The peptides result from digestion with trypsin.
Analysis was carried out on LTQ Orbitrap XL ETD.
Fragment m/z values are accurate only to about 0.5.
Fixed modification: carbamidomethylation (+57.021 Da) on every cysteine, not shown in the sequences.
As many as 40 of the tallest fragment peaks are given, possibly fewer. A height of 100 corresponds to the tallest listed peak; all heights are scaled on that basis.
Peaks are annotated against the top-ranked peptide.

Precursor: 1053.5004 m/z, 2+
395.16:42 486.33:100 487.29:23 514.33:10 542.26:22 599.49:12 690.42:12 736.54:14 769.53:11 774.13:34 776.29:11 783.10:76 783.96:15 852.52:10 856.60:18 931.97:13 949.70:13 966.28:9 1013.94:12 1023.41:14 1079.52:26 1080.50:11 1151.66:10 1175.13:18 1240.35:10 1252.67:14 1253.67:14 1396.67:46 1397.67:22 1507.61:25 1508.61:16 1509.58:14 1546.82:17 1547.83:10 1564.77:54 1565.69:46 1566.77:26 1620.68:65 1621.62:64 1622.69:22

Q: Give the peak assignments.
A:
ion	m/z
y4	486.33
y5	599.49
y6	736.54
y10	1151.66
y11	1252.67
y13	1396.67
y15	1564.77
y15++	783.10
y16++	856.60
y17++	949.70
b3	395.16
b4	542.26
b14	1507.61
b15	1620.68
y15-H2O	1546.82
y15-H2O++	774.13
a4	514.33
y4 iso1	487.29
y11 iso1	1253.67
y13 iso1	1397.67
b14 iso1	1508.61
y15-H2O iso1	1547.83
y15 iso1	1565.69
b15 iso1	1621.62

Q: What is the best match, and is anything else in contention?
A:
  (-17.03)-QPWFPAGSTGNEDHIPLEK	0.99

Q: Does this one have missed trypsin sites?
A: Missed cleavages: none.

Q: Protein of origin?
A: C2 domain-containing protein (TCDM_06709, V5BG00), residues 880 to 898.